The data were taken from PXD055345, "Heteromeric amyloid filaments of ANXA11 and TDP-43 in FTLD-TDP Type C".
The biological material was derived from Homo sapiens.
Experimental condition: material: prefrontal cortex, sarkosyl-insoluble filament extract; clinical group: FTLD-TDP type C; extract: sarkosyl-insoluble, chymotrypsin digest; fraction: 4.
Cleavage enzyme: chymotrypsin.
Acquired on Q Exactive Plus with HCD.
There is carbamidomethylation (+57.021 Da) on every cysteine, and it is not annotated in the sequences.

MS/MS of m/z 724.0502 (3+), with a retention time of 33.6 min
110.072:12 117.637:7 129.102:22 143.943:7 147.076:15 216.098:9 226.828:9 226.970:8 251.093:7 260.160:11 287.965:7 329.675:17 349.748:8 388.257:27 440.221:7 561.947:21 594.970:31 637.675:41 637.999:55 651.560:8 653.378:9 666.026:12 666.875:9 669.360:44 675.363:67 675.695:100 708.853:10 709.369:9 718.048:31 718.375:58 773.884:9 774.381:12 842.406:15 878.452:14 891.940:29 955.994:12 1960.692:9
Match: VRMRDLSSSEKQEHVKLQ (fairly confident)
Elemental formula: C90H156N30O30S | Calculated monoisotopic mass: 2169.1324 Da | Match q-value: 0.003 | Neutral mass: 2169.129 Da | Cleavage: one end was not made by the enzyme | Residues the ladder does not order: V1-D5, L6-Q12
Annotated peaks:
precursor-NH3(3+): 718.375
precursor-H2O(3+): 718.048
b15(2+): 891.940
y3: 388.257
b5(2+): 329.675
y1: 147.076
b14(2+): 842.406
b13(2+)+i: 774.381
b16(2+): 955.994
imm. H: 110.072
y2: 260.160
b13(2+): 773.884
b12(2+): 709.369